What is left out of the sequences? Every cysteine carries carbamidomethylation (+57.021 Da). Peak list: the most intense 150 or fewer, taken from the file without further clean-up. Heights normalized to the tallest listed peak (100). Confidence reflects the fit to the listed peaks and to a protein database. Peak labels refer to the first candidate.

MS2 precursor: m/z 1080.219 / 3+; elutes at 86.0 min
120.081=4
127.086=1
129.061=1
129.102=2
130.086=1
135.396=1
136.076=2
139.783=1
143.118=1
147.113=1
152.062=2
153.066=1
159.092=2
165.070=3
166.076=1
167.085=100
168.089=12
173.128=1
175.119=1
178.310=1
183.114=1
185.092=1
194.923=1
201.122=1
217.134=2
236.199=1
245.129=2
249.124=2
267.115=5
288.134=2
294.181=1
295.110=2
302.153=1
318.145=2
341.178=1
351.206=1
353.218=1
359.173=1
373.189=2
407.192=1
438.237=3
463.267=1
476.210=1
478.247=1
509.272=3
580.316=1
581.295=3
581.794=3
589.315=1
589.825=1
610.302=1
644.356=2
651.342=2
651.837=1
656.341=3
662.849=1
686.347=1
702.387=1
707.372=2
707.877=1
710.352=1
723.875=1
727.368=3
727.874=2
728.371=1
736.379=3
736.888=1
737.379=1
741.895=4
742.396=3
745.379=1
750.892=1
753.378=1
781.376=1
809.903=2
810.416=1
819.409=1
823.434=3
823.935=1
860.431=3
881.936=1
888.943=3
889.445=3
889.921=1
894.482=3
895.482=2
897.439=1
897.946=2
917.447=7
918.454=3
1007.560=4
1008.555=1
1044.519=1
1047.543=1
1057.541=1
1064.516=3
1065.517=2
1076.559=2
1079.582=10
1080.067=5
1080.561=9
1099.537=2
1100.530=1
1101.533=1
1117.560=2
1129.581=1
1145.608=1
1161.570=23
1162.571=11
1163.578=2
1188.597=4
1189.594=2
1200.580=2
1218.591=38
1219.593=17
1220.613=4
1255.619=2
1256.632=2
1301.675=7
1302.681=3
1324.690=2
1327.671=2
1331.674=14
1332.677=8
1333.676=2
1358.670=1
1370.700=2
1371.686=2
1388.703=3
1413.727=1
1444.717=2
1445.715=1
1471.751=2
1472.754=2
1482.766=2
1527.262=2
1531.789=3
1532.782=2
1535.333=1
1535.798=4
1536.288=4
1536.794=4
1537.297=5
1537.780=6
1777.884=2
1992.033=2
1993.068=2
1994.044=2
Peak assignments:
- y12, 1218.591
- y11, 1161.570
- y12 iso1, 1219.593
- y13, 1331.674
- y11 iso1, 1162.571
- y13 iso1, 1332.677
- b7, 917.447
- b11, 1301.675
- b29-18^2+, 1537.780
- a2, 267.115
- imm(F), 120.081
- b10, 1188.597
- b11 iso1, 1302.681
- y6, 656.341
- y10, 1064.516
- y8, 860.431
- y11^2+, 581.295
- y15, 1531.789
- y11^2+ iso1, 581.794
- a7, 889.445
- y5, 509.272
- b16-18^2+, 888.943
- b13-18^2+, 736.379
- b7 iso1, 918.454
- y4, 438.237
- b12, 1388.703
- y11 iso2, 1163.578
- b2, 295.110
- b13-18, 1471.751
- b9, 1117.560
- b9-18, 1099.537
- imm(Y), 136.076
- internal PF-28, 217.134
- b10 iso1, 1189.594
- b12-18, 1370.700
- y13 iso2, 1333.676
- b11^2+, 651.342
- internal PFQ, 373.189
- y10 iso1, 1065.517
- y15 iso1, 1532.782
- internal TF, 249.124
- b13-18 iso1, 1472.754
- b16^2+, 897.946
- y12-18, 1200.580
- b27^2+, 1444.717
- y1-18, 129.102
- internal PF, 245.129
- b14-18^2+, 809.903
- b16-17, 1777.884
- b12-17, 1371.686
- b14-17^2+, 810.416
- internal STFA, 407.192
- internal SI-28, 173.128
- b13^2+, 745.379
- b12-17^2+, 686.347
- internal SI, 201.122
- y2, 294.181
- internal GPFG, 359.173
- y3, 351.206
- y1, 147.113
- y1-17, 130.086
- internal SI-18, 183.114
Candidate peptides:
1) MYPFQIHSIALSTFASLIGPFGGFFASGFK: very strong, 99%
Chemical formula: C158H224N34O38S | Monoisotopic mass: 3237.6361 Da | Intensity explained: 47% | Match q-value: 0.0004 | From protein: Phosphatidate cytidylyltransferase 2 (CDS2, O95674) | Position in protein: 332-361 | Protein's organism: Homo sapiens

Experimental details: The sample is from Homo sapiens. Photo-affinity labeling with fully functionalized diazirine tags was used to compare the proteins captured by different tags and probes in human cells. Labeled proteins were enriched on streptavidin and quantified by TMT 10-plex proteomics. The sample was digested using trypsin. Setup: Orbitrap Fusion Lumos, HCD.